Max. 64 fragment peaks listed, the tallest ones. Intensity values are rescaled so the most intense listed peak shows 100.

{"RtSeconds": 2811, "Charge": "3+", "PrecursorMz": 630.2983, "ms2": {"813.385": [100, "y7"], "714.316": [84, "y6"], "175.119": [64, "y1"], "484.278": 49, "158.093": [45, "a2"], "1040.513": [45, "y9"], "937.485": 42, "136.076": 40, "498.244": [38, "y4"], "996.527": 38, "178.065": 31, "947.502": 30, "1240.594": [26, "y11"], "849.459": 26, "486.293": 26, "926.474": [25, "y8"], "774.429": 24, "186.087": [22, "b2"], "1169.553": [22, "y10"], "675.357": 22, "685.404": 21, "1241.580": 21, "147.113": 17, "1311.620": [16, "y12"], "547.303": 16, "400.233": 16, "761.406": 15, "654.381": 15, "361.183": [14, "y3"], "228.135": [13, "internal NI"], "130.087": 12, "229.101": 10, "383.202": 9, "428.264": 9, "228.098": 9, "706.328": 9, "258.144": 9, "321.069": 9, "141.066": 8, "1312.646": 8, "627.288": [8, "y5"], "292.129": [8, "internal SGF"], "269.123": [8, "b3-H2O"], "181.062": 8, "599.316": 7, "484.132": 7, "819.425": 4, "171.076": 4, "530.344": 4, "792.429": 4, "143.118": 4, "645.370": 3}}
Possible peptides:
* NATSGFAAENIVSEHGER | 99%
PTMs: none | Chemical formula: C78H121N25O30 | Monoisotopic mass: 1887.8711 Da | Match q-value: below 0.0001

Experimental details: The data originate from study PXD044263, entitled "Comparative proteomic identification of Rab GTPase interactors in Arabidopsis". Source organism: Arabidopsis thaliana. Digest: trypsin. Instrument | Q Exactive.